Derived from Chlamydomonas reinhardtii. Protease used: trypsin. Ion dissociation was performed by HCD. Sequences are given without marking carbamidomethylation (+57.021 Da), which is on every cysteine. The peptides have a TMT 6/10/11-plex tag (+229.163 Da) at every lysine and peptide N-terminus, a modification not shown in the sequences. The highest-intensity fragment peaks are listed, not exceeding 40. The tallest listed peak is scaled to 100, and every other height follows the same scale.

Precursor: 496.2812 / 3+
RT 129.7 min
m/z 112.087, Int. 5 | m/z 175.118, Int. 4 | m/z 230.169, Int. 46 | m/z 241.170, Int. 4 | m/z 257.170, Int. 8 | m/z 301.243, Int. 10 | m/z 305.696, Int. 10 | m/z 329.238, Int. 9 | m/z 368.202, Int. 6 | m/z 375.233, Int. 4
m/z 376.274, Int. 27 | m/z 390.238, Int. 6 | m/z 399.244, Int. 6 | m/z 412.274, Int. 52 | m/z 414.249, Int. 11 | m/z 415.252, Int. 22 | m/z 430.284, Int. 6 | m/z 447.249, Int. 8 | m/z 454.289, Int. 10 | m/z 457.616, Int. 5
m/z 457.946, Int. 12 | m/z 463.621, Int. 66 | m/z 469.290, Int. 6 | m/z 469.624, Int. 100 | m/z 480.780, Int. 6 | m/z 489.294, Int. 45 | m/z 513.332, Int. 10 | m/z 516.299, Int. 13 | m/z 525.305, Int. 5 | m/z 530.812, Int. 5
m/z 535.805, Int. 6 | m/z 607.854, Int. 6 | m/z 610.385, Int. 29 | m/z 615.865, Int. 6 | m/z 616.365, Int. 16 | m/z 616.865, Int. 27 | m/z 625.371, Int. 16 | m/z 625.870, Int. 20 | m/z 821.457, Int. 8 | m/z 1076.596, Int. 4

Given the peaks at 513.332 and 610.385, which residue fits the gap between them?
A gap of 97.053 fits proline (P), residue mass 97.053.

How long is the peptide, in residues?
Its length is 8 residues.

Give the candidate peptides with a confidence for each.
VT(+79.97)PNRPHK
ID confidence: near certain

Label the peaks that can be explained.
y1 at 376.274, y2 at 513.332, y2^2 at 257.170, y3 at 610.385, y3^2 at 305.696, y6^2 at 489.294, b1 at 329.238, y4-17^2 at 375.233, y6-17^2 at 480.780, y7-98^2 at 530.812, b2-98 at 412.274, b5-98^2 at 390.238, a1 at 301.243, prec-98^3 at 463.621, PNR internal at 368.202, immonium R-17 at 112.087, whole tag at 230.169

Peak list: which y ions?
y1, y2, y3 and y6.

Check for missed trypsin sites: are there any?
None were missed.